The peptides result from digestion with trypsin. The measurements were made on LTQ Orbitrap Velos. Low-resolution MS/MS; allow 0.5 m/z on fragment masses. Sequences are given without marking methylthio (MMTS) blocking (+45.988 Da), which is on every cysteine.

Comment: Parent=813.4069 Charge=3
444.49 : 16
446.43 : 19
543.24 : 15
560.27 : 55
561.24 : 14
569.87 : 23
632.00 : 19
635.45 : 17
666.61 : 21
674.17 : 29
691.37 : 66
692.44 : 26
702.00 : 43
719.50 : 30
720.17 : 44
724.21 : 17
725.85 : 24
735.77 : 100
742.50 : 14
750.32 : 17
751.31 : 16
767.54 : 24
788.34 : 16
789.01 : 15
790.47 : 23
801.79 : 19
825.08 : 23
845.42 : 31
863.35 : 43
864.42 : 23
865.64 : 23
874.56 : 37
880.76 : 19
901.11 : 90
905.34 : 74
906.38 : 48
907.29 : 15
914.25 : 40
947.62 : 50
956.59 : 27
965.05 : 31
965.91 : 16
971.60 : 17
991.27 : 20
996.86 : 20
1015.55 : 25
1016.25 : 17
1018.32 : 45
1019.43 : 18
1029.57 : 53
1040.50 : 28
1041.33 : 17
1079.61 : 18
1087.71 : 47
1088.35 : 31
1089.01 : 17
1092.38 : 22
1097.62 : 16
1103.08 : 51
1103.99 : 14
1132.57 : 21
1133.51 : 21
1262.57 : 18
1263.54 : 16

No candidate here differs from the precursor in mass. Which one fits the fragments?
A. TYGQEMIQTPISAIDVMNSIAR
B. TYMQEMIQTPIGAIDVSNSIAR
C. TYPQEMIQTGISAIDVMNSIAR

Answer C: TYPQEMIQTGISAIDVMNSIAR.

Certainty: confident, 99%
Matched peaks:
- y4, 446.43
- y5-NH3, 543.24
- y5, 560.27
- y5 M+1, 561.24
- b11++, 632.00
- y13++ or y6-NH3, 674.17
- y6, 691.37
- y6 M+1, 692.44
- b13-H2O++, 702.00
- y14++, 724.21
- b6, 750.32
- b14++, 767.54
- y15++, 788.34
- y7, 790.47
- b15++, 825.08
- y16++ or b7-H2O, 845.42
- b7, 863.35
- b7 M+1, 864.42
- b16++, 874.56
- y8, 905.34
- y8 M+1, 906.38
- b8, 991.27
- b18++, 996.86
- y9, 1018.32
- y9 M+1, 1019.43
- b19++, 1040.50
- y20++, 1087.71
- b9, 1092.38
- b21++ or b10-NH3, 1132.57
- b11, 1262.57
- b11 M+1, 1263.54